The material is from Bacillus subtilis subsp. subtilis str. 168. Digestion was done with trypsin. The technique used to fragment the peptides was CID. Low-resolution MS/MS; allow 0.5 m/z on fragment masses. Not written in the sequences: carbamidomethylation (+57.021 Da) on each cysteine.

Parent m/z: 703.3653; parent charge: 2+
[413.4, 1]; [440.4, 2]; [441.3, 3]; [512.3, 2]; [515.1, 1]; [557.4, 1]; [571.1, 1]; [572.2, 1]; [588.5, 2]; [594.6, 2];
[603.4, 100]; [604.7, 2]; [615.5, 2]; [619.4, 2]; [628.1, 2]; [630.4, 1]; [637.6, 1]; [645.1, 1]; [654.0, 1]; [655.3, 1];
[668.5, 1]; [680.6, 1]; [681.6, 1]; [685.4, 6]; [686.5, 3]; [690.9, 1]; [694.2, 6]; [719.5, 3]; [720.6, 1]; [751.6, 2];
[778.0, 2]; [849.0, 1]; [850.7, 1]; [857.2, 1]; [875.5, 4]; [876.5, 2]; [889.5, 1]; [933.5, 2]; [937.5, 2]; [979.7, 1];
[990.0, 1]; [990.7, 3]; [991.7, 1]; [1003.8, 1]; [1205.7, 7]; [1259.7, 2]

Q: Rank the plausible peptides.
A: SIPEEVYDNLVK
Confidence: 0.99

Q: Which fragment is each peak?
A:
ion	m/z
y10++	603.4
y6+	751.6
b8+	933.5
y10+	1205.7

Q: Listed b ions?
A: b8.

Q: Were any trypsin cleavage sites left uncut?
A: Count: 0.

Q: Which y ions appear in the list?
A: y6 and y10.

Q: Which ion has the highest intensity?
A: Ion: y10++. m/z: 603.4. Corresponds to the last 10 residues (PEEVYDNLVK), charge 2+.